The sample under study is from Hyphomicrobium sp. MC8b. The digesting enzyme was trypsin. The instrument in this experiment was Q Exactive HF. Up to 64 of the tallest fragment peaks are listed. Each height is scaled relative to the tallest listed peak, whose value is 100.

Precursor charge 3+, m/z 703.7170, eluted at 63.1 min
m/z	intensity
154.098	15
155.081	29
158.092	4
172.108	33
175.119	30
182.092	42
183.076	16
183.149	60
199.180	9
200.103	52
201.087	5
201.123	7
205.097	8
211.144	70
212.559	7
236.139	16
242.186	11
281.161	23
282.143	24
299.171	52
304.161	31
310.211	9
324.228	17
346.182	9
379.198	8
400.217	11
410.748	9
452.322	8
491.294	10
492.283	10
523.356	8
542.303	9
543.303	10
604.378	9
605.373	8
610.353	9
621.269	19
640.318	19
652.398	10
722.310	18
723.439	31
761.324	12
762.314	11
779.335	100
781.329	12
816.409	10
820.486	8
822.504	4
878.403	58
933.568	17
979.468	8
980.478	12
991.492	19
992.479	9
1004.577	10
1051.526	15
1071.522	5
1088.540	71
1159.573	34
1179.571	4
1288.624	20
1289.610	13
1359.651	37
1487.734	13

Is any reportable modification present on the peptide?
Negative.

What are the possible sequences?
QAVPLIKAEAPLVGTGMEER
Assignment confidence: 0.99

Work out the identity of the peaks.
158.092  y1-NH3
172.108  a2
175.119  y1
182.092  b2-H2O
183.076  b2-NH3
183.149  int PL-CO
200.103  b2
201.087  int AE
211.144  int PL
242.186  int IK
281.161  b3-H2O
282.143  b3-NH3
299.171  b3
304.161  y2
310.211  int VPL
324.228  int PLI
379.198  b4-NH3
400.217  int KAEA
452.322  int PLIK
491.294  b5-H2O
492.283  b5-NH3
604.378  b6-H2O
605.373  b6-NH3
621.269  y5
652.398  int PLIKAE
722.310  y6
761.324  y7-H2O
762.314  y7-NH3
779.335  y7
878.403  y8
991.492  y9
1004.577  b10-NH3
1071.522  y10-NH3
1088.540  y10
1159.573  y11
1288.624  y12
1359.651  y13
1487.734  y14

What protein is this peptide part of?
DNA-directed RNA polymerase subunit beta (rpoB, A0A1I7NCW8, Hyphomicrobium facile), residues 697 to 716; it is shared, with other genes numbering 1.

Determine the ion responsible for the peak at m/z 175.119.
You are looking at y1 at m/z 175.119, which corresponds to the last residue (R), charge 1+.

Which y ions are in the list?
y1, y2, y5, y6, y7, y8, y9, y10, y11, y12, y13 and y14.